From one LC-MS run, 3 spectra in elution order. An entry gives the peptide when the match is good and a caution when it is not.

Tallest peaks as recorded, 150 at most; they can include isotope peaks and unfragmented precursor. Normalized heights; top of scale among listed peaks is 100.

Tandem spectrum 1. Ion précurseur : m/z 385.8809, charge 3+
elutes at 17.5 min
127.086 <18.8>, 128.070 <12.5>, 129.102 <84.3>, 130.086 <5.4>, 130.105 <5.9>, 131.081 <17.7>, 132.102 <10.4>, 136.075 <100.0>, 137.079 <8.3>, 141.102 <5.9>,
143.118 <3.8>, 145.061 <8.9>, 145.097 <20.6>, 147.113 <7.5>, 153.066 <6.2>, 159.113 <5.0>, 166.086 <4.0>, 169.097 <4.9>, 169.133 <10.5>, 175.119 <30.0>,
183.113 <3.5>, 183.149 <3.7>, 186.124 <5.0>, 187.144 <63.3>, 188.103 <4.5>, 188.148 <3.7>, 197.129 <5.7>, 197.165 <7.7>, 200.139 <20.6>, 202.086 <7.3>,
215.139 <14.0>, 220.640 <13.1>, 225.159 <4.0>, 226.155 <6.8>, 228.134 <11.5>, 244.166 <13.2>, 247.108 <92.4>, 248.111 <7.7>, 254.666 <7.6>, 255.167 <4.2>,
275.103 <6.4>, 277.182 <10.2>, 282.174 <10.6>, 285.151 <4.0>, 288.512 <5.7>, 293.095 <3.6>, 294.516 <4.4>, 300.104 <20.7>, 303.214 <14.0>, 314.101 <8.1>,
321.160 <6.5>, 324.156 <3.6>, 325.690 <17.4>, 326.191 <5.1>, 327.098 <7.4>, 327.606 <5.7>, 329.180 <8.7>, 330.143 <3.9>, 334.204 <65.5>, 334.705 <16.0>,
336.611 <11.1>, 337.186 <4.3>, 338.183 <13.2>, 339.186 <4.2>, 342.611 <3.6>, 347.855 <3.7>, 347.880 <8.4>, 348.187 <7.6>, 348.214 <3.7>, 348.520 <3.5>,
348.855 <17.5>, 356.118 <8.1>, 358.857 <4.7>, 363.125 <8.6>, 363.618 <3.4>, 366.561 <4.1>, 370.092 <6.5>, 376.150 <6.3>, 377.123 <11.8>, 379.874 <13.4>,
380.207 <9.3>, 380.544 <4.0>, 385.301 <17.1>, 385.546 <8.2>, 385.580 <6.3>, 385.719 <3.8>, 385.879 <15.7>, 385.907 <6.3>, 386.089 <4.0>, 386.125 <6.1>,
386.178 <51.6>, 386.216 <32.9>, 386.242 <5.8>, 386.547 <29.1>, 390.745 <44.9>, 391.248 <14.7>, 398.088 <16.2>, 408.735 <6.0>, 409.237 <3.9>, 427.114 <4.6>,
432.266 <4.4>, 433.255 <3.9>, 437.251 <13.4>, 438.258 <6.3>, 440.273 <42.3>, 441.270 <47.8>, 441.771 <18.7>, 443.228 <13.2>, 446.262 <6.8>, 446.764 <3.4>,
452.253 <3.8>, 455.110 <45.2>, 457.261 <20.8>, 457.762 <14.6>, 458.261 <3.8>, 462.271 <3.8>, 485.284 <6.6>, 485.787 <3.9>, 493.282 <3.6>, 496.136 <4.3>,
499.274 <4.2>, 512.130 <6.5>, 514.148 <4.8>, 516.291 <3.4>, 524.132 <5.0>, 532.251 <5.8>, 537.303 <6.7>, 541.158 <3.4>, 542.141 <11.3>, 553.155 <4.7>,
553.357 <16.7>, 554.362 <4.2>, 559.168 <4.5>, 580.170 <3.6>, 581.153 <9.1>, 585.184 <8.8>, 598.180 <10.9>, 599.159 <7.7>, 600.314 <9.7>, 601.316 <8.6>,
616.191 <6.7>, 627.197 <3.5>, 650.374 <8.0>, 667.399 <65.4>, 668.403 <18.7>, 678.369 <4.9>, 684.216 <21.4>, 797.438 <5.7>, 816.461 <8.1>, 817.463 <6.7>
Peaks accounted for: nothing assigned
Assignment: unassigned
Precursor neutral mass: 1154.621 Da

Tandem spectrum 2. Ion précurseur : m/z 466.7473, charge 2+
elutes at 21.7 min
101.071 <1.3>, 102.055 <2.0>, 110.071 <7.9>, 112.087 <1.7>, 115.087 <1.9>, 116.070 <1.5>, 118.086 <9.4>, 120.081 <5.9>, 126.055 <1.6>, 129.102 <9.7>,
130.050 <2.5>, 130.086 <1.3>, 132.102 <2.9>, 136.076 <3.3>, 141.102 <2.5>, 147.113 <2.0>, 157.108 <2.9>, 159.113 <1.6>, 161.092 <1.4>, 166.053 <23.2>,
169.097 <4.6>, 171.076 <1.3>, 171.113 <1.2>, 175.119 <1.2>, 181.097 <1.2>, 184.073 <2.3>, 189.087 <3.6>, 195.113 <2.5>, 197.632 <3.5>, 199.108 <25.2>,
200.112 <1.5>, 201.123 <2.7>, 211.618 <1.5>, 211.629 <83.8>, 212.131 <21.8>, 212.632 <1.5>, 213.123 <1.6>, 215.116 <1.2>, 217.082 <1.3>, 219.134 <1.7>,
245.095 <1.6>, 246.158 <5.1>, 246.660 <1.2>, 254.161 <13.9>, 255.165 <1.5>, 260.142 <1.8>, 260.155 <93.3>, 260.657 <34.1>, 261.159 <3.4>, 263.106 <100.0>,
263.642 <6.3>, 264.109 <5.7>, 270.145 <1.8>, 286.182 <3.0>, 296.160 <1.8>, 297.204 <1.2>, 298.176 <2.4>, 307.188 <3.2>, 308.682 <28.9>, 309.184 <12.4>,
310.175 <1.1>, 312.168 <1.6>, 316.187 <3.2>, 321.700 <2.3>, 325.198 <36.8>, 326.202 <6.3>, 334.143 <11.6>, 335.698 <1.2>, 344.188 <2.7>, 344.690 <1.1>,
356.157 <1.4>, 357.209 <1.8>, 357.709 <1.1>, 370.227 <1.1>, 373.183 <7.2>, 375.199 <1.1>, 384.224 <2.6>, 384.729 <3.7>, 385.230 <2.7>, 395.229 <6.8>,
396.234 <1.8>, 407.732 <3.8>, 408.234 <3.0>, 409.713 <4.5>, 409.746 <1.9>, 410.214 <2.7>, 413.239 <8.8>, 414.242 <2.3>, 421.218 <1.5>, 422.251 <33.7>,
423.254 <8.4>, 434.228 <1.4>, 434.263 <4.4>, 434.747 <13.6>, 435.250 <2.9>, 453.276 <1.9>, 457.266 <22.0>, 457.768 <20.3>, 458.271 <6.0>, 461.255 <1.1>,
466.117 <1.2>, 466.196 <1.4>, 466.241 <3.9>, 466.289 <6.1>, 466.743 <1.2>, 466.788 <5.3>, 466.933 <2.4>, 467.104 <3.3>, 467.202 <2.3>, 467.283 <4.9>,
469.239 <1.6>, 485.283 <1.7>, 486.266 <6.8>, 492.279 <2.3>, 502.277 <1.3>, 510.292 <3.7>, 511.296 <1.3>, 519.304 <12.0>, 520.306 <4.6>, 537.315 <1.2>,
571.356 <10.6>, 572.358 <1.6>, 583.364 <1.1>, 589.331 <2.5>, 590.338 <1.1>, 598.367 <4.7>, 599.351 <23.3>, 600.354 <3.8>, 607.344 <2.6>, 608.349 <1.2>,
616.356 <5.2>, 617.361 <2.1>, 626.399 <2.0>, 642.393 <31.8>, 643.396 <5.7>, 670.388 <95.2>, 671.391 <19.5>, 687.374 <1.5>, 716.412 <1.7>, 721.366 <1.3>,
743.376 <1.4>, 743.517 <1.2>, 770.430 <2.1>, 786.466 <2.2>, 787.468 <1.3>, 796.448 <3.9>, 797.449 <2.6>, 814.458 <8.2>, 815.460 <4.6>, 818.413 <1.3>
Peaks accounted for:
102.055	imm E
112.087	imm R-NH3
166.053	y1
189.087	a2
199.108	y2-CH4SO
200.112	y2-CH4SO M+1
217.082	b2
245.095	y2-H2O
263.106	y2
264.109	y2 M+1
270.145	y3-CH4SO
334.143	y3
335.698	b6++
356.157	b3-NH3
373.183	b3
384.224	b7++
434.747	prec-CH4SO++
435.250	prec-CH4SO++ M+1
458.271	a4
469.239	b4-NH3
486.266	b4
571.356	a5
572.358	a5 M+1
599.351	b5
600.354	b5 M+1
642.393	a6
643.396	a6 M+1
670.388	b6
671.391	b6 M+1
716.412	y6
Assignment: SERIIAPM[Oxidation] [95%]
Formula: C39H69N11O13S | Theoretical neutral mass: 931.4797 Da | Precursor neutral mass: 931.480 Da | Residues the ladder does not order: S1-E2

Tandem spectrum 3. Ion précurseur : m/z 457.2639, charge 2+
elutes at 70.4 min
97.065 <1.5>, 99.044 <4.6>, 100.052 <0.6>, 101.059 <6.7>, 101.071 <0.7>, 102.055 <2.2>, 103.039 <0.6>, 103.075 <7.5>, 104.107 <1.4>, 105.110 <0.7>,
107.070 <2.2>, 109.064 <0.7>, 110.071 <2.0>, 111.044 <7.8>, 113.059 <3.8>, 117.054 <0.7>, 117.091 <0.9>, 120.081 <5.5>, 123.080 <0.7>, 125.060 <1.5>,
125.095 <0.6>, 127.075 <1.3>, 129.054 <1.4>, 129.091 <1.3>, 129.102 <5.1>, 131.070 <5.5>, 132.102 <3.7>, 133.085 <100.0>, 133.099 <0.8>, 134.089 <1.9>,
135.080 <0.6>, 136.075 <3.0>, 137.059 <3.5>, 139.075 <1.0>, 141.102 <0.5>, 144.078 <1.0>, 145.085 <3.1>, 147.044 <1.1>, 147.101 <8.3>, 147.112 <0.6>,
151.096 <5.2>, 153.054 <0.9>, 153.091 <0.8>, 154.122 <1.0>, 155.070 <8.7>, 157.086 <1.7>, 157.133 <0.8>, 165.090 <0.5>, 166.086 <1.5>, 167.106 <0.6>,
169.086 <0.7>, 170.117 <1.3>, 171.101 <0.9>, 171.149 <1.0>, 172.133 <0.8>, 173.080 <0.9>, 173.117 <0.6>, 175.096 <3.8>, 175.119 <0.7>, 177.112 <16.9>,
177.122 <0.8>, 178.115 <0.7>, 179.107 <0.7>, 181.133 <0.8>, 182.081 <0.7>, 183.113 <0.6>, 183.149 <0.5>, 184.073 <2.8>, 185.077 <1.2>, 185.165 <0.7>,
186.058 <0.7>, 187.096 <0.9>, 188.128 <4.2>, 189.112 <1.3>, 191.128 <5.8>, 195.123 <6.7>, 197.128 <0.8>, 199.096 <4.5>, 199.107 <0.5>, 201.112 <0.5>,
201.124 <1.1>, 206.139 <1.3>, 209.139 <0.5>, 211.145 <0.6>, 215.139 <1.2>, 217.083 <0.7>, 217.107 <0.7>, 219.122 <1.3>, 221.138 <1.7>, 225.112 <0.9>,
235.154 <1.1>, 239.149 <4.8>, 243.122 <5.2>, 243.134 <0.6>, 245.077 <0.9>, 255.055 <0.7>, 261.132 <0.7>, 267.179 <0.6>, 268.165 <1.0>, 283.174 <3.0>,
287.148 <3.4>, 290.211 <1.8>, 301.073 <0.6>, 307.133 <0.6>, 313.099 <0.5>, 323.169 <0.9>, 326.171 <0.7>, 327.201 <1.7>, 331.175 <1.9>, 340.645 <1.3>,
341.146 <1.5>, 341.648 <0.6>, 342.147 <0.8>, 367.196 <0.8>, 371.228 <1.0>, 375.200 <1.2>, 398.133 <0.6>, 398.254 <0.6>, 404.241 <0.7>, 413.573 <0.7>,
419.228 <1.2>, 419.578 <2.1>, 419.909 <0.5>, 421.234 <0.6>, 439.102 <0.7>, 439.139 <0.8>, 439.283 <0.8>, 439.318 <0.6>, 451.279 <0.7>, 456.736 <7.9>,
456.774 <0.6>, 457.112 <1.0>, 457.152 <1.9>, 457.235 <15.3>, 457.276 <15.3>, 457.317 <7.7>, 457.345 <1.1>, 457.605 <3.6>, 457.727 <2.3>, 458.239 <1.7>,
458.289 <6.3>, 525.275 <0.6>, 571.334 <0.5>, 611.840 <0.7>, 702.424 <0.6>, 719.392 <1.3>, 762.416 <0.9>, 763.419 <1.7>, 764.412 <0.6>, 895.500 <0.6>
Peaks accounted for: nothing assigned
Assignment: unknown
Precursor neutral mass: 912.513 Da

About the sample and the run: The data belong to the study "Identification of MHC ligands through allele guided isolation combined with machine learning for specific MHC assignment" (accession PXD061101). Species sampled: Homo sapiens. Conditions of this sample: strain: LP-1; material: cell line MHC class I immunopeptides; extract: 50% acetonitrile C18 elution. Digestion enzyme: none used. Instrument and fragmentation method: Q Exactive, HCD.